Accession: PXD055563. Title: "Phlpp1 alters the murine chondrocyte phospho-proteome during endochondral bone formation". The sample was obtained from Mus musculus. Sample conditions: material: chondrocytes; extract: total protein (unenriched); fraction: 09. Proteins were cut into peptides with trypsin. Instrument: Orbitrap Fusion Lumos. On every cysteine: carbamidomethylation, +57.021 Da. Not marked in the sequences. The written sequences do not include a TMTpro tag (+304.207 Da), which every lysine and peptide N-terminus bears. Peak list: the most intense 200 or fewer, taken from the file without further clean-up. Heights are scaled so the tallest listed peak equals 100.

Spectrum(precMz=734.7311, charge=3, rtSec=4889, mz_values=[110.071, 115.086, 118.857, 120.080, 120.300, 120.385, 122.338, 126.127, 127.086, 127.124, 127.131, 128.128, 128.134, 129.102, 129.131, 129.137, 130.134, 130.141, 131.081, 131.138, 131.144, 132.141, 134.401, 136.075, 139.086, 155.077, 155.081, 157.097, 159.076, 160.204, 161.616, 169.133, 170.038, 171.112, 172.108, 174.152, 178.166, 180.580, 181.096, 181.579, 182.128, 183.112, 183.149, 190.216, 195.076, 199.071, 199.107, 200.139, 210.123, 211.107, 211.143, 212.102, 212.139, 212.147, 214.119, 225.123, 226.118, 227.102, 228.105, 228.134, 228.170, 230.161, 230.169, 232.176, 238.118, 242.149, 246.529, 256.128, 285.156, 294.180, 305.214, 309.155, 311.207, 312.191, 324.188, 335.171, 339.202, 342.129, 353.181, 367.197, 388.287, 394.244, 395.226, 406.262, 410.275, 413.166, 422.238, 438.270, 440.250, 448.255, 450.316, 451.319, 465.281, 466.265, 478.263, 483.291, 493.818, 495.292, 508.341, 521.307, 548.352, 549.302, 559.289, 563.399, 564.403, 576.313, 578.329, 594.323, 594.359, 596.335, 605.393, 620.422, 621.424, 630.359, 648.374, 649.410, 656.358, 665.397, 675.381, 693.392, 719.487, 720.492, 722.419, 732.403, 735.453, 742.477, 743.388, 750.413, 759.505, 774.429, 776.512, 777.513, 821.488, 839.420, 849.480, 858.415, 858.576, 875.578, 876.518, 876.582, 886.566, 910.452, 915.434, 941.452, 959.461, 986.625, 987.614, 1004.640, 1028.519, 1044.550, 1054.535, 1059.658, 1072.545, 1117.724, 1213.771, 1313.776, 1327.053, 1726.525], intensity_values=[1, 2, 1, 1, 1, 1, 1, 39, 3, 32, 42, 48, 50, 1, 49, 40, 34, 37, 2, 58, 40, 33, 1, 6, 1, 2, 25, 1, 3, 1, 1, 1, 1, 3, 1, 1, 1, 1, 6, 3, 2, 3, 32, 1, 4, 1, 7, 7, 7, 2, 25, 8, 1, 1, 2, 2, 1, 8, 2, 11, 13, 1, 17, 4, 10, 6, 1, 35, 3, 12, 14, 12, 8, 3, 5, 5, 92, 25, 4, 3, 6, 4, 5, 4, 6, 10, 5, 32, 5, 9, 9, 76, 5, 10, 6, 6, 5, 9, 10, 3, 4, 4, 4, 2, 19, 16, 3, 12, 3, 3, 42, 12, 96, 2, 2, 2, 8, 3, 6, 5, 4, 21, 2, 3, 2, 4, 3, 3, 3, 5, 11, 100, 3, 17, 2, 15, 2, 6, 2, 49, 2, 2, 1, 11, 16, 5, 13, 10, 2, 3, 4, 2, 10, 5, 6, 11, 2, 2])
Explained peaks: y1 451.319, y2 508.341, y3 605.393, b1 406.262, b3 656.358, b4 743.388, b5 858.415, b6 959.461, b7 1072.545, b6-H2O 941.452, b7-H2O 1054.535, a7 1044.550, immonium Y 136.075, cleaved tag 305.214, reporter ion 126.127, reporter ion 127.124, reporter ion 127.131, reporter ion 128.128, reporter ion 128.134, reporter ion 129.131, reporter ion 129.137, reporter ion 130.134, reporter ion 130.141, reporter ion 131.138, reporter ion 131.144, reporter ion 132.141
Best candidate: TSYSDTIPEDALPGK
Confidence in the match: confident, 99%
Runners-up: -
Mods: only the fixed ones; Chemical formula: C85[13C]14H158N18[15N]4O33; Monoisotopic mass: 2201.1713 Da; Intensity explained: 40%; Taxon: Mus musculus; Precursor neutral mass: 2201.171 Da; Order not fixed by the main ion series: S2-Y3, P8-L12